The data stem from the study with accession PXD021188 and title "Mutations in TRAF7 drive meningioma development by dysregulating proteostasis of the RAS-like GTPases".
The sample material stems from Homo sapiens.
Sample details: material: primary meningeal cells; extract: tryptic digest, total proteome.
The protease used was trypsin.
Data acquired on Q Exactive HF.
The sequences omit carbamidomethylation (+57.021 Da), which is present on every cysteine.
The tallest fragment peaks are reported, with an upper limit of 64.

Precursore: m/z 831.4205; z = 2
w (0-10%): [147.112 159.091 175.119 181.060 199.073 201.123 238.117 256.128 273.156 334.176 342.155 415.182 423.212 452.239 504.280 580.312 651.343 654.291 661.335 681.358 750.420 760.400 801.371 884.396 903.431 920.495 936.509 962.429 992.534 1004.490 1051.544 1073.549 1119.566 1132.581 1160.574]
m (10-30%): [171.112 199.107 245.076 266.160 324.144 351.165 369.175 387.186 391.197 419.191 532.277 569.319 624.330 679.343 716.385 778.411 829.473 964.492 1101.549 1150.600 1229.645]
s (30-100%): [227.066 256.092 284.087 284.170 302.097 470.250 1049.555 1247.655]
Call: EDGLPTGYLFVWHK - 99%
Formula: C80H112N18O21
Precursor error: +0.9 ppm
Intensity explained: 72%
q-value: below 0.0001
Species: Homo sapiens
Precursor neutral mass: 1660.826 Da
Residues whose order the peaks leave open: E1-D2
Marked peaks: 147.11 (y1) | 159.09 (imm. W) | 171.11 (internal GL) | 199.11 (internal PT) | 227.07 (b2-H2O) | 238.12 (internal PTG-H2O) | 245.08 (b2) | 256.13 (internal PTG) | 266.16 (y2-H2O) | 284.09 (b3-H2O) | 284.17 (y2) | 302.10 (b3) | 324.14 (internal WH) | 334.18 (internal GYL) | 387.19 (a4) | 415.18 (b4) | 419.19 (internal PTGY) | 423.21 (internal VWH) | 452.24 (y3-H2O) | 470.25 (y3) | 532.28 (internal PTGYL) | 569.32 (y4) | 624.33 (y10++) | 679.34 (internal PTGYLF) | 716.39 (y5) | 829.47 (y6) | 992.53 (y7) | 1049.56 (y8) | 1132.58 (y9-H2O) | 1150.60 (y9) | 1229.65 (y10-H2O) | 1247.66 (y10)